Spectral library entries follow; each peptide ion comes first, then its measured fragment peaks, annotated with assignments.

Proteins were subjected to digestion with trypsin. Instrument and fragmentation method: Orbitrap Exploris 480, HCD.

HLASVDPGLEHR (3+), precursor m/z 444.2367
ion 102.056: 8 [imm E]
ion 110.072: 70 [imm H]
ion 120.082: 14
ion 127.088: 6 [internal-PG-28]
ion 129.103: 15
ion 155.083: 23 [internal-PG]
ion 157.135: 15
ion 158.094: 8 [y(1)-17]
ion 159.094: 15
ion 173.130: 41
ion 175.120: 61 [y(1)]
ion 201.125: 7
ion 205.125: 7
ion 215.650: 7
ion 219.150: 16
ion 223.156: 50 [a(2)]
ion 232.143: 14
ion 245.078: 8
ion 251.152: 66 [b(2)]
ion 258.148: 7 [internal-ASV]
ion 302.137: 7 [internal-SVD]
ion 304.179: 17 [b(3)-18]
ion 312.179: 39 [y(2)]
ion 314.180: 7
ion 316.117: 9
ion 321.691: 12
ion 322.192: 16 [b(3)]
ion 347.207: 13
ion 354.695: 52 [y(6)^2]
ion 355.197: 100
ion 355.249: 11
ion 391.212: 15 [b(4)-18]
ion 395.224: 13
ion 409.224: 33 [b(4)]
ion 437.238: 19
ion 441.219: 28 [y(3)]
ion 442.228: 18
ion 461.250: 54
ion 487.254: 6
ion 490.283: 14 [b(5)-18]
ion 491.284: 20
ion 508.293: 12 [b(5)]
ion 516.264: 13
ion 525.226: 7
ion 535.238: 13
ion 554.309: 25 [y(4)]
ion 560.285: 21
ion 574.334: 24
ion 574.755: 15
ion 602.342: 6
ion 605.309: 8 [b(6)-18]
ion 610.273: 21
ion 611.331: 66 [y(5)]
ion 612.333: 77
ion 622.316: 7
ion 623.315: 35 [b(6)]
ion 624.322: 50
ion 642.366: 10
ion 645.373: 14
ion 691.322: 69
ion 708.382: 47 [y(6)]
ion 709.383: 70
ion 825.420: 10
ion 834.380: 7
Match probability: 0.99